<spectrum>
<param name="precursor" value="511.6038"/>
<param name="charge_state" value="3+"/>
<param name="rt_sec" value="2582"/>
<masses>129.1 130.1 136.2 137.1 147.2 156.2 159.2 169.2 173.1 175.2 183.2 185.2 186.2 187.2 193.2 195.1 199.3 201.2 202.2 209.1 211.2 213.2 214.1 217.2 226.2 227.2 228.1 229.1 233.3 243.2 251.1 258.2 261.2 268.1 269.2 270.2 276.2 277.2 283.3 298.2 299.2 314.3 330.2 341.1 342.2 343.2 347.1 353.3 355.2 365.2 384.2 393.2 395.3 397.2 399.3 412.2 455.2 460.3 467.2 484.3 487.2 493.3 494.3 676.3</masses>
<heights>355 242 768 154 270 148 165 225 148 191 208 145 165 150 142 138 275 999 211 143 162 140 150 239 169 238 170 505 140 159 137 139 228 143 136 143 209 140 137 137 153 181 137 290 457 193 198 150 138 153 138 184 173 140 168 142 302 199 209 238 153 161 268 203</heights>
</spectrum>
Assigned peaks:
ion	m/z
y1-H2O	129.1
y1	147.2
a2	201.2
b2	229.1
y2-H2O	258.2
y2	276.2
a3	314.3
y3-NH3	330.2
b3	342.2
b4	455.2
y4	460.3
y6	676.3
Candidate: NNLILMSASELAEK (99%)
Chemical formula: C65H113N17O23S
Calculated monoisotopic mass: 1531.7916 Da
Precursor mass error: -1.3 ppm
Intensity explained: 29%
Cleavages seen: 7 of 13
Source protein: Fatty-acid amide hydrolase 2-A isoform X1 (LOC727271, A0A7M7L4K3)
Location: 72-85

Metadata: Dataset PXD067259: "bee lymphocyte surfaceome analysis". Species: Apis mellifera. Recorded for this sample: material: hemocytes; extract: cell-surface tryptic shaving peptides. Digestion was done with trypsin. Instrument: Orbitrap Exploris 240 (fragmentation by HCD). Fragment masses are of low resolution, good to about 0.5 m/z.